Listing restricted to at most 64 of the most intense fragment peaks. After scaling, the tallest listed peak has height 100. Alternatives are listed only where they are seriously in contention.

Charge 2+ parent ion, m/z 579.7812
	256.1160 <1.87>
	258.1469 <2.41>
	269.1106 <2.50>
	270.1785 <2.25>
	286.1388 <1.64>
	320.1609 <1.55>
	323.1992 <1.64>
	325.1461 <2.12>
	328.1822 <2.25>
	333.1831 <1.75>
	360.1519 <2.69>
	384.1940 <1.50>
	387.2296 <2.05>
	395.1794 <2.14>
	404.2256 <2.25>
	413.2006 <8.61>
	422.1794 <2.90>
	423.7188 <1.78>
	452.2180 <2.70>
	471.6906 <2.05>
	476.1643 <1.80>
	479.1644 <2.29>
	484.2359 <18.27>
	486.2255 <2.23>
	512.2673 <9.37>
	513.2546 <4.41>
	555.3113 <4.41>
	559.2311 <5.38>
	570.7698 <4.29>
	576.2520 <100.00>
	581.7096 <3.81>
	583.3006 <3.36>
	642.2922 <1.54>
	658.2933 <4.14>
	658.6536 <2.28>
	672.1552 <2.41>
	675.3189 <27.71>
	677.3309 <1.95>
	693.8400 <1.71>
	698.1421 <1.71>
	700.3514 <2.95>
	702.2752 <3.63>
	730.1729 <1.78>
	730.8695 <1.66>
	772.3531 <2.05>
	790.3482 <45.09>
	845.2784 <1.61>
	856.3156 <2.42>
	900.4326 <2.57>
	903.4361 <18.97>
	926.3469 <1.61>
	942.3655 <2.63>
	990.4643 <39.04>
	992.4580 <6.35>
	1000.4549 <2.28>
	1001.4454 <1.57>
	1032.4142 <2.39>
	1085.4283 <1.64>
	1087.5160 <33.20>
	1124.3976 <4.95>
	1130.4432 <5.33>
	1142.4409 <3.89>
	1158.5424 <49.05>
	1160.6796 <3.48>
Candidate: APSLDVPGC[Carbamidomethyl]SR (0.99)
Modifications: carbamidomethylation on C9
Mass error: -1.8 ppm
Backbone bonds with an ion: 7 of 10
Protein: Laminin subunit beta-2 (Lamb2, Q61292)
Protein's organism: Mus musculus
Neutral mass: 1157.548 Da
Residues the ladder does not order: P7-G8, C9-R11
What each peak is: {"internal-LDV": 328.1822, "internal-PSLD": 413.2006, "y3": 422.1794, "y8++": 452.2180, "b5": 484.2359, "internal-PSLDV": 512.2673, "a6": 555.3113, "y5-NH3": 559.2311, "precursor-H2O++": 570.7698, "y5": 576.2520, "b6": 583.3006, "y6-NH3": 658.2933, "y6": 675.3189, "y7": 790.3482, "y8": 903.4361, "y9": 990.4643, "y10": 1087.5160, "precursor": 1158.5424}

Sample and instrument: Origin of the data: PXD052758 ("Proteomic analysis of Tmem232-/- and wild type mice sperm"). The sample under study is from Mus musculus. The sample: material: sperm from caudal epididymis; time: 8 weeks old; multiplexed genotypes: Tmem232 knockout and wild type. Proteolysis was carried out with trypsin. Data acquired on timsTOF Pro. Where isotope peaks gave a fragment's charge, it was converted to its singly charged m/z.